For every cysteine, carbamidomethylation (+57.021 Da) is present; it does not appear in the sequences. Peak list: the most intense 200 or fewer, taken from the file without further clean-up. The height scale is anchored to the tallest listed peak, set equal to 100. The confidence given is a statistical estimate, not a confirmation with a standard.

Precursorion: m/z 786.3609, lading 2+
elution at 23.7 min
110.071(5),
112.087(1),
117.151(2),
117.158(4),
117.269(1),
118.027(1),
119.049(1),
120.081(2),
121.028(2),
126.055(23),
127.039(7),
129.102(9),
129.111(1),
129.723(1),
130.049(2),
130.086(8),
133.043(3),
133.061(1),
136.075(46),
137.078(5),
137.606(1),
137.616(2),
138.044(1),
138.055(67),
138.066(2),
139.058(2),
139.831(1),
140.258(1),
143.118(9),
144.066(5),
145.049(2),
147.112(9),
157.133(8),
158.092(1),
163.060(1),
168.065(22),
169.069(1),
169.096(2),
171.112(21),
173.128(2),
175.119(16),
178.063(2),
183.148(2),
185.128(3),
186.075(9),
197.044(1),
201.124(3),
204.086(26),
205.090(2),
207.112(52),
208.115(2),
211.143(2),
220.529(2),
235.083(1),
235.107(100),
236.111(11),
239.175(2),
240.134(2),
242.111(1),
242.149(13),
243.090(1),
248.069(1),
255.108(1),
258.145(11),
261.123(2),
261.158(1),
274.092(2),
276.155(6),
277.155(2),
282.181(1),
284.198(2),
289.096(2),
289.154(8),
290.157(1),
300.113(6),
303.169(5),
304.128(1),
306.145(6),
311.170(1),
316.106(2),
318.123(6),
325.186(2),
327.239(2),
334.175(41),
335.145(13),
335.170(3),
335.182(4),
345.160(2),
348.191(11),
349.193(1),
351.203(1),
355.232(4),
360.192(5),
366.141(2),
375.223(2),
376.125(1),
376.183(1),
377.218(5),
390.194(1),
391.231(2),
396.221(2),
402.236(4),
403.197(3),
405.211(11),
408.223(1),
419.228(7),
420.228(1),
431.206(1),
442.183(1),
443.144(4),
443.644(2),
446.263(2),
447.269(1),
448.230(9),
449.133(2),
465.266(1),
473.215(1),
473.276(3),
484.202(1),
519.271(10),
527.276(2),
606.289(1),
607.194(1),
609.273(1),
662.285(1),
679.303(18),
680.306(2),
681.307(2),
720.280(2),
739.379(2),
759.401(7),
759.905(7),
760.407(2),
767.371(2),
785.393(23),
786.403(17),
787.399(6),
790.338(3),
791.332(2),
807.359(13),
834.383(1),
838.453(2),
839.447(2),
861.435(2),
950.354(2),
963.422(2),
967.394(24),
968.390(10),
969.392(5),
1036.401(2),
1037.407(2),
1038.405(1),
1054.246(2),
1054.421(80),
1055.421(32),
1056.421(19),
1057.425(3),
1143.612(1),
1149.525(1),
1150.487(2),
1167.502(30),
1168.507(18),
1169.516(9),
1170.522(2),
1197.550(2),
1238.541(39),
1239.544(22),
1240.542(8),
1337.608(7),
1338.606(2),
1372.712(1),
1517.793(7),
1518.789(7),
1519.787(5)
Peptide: YAVALSCQCALCR
Confidence in the match: 99%
Competing matches: none
Modifications: only the fixed ones
Molecular formula: C64H106N20O20S3
Mass error: +1.1 ppm
Explained intensity: 61%
Stretches of unproven order: Y1-A2
Peak identities: Imm-R-17 112.087, Imm-C(cam) 133.043, Imm-Y 136.075, Imm-Y iso1 137.078, int. AV-28 143.118, int. AL-28 157.133, y1-17 158.092, int. AV 171.112, int. LS-28 173.128, y1 175.119, int. AL 185.128, int. LS 201.124, a2 207.112, a2 iso1 208.115, b2 235.107, b2 iso1 236.111, int. AVA 242.149, int. SC 248.069, int. VAL 284.198, int. CQ 289.096, y2-17 318.123, b3 334.175, y2 335.145, b3 iso1 335.182, int. CAL 345.160, int. AVAL 355.232, int. SCQ 376.125, a4 377.218, b4 405.211, y3-17 431.206, y3 448.230, int. QCAL 473.215, y7^2 484.202, y4 519.271, y5 679.303, y5 iso1 680.306, y5 iso2 681.307, y6-17 790.338, y6 807.359, y7-17 950.354, y7 967.394, y7 iso1 968.390, y7 iso2 969.392, y8-18 1036.401, y8-18 iso1 1037.407, y8-18 iso2 1038.405, y8 1054.421, y8 iso1 1055.421, y8 iso2 1056.421, y8 iso3 1057.425, y9-17 1150.487, y9 1167.502, y9 iso1 1168.507, y9 iso2 1169.516, y9 iso3 1170.522, y10 1238.541, y10 iso1 1239.544, y10 iso2 1240.542, y11 1337.608, y11 iso1 1338.606

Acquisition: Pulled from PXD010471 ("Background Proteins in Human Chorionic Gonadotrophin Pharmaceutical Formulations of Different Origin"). Species of origin: Homo sapiens. The peptides result from digestion with trypsin. Fragmentation by HCD; spectra measured on Q Exactive.